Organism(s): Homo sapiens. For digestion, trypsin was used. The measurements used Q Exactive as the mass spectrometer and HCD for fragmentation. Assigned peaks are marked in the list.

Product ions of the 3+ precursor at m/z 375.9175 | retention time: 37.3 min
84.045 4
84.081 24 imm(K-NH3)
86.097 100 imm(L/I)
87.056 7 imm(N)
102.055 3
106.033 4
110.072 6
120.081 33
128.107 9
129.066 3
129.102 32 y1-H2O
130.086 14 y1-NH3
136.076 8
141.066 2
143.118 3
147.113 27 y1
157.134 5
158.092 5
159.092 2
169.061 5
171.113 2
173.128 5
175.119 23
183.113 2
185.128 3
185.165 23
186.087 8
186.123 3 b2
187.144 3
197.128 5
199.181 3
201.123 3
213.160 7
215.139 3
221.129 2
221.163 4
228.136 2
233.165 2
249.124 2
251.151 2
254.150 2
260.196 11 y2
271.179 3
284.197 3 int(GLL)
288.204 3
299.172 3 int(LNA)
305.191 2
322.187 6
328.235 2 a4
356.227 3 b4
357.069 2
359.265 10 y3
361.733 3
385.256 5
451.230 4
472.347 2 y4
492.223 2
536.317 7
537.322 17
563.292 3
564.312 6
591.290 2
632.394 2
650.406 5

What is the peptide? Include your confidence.
GKGLLNAIVIK
Reliability: confident

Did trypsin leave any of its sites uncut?
Yes; the enzyme missed 1, after K2.

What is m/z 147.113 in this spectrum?
m/z 147.113: y1, the last residue (K), charge 1+.

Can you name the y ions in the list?
y1, y2, y3 and y4.

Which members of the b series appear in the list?
b2 and b4.